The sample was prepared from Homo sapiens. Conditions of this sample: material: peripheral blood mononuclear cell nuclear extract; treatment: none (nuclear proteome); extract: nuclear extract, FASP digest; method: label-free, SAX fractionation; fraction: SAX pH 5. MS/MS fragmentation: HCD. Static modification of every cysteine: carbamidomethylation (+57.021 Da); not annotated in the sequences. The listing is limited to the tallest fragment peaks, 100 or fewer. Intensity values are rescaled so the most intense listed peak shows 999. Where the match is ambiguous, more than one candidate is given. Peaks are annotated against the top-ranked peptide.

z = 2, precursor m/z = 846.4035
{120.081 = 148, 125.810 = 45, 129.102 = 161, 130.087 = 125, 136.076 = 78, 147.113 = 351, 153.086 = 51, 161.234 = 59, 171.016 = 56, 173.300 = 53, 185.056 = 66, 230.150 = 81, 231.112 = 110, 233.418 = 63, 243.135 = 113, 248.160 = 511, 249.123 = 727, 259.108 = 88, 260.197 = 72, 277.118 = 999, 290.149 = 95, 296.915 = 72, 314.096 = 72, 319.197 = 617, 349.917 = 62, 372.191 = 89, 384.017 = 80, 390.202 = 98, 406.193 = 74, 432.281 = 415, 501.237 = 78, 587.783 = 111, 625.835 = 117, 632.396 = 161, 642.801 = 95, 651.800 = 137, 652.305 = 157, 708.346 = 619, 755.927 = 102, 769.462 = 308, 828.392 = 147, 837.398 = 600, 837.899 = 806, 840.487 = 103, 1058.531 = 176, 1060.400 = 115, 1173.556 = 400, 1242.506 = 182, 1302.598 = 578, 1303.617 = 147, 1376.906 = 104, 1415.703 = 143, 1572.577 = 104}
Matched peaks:
- F immonium, 120.081
- y1-H2O+, 129.102
- y1-NH3+, 130.087
- y1+, 147.113
- y2-H2O+, 230.150
- internal IE, 243.135
- y2+, 248.160
- a2+, 249.123
- b2-H2O+, 259.108
- b2+, 277.118
- y3+, 319.197
- b3-H2O+, 372.191
- b3+, 390.202
- y4+, 432.281
- b4-H2O+, 501.237
- y6+, 632.396
- y11-H2O++, 642.801
- y11++, 651.800
- y11++ 13C, 652.305
- y12++, 708.346
- y7+, 769.462
- prec-H2O++, 837.398
- prec-H2O++ 13C, 837.899
- y9+, 1058.531
- b8+, 1060.400
- y10+, 1173.556
- b10-H2O+, 1242.506
- y11+, 1302.598
Candidates, best first:
1. EFIEDCEHTVLATK, probability 0.99
Modifications: only the fixed ones; Formula: C73H114N18O26S; Precursor error: +3.1 ppm; Bonds covered: 10 of 13; Protein: Coatomer subunit gamma-2 (COPG2, Q9UBF2); Location: 441-454; Protein's organism: Homo sapiens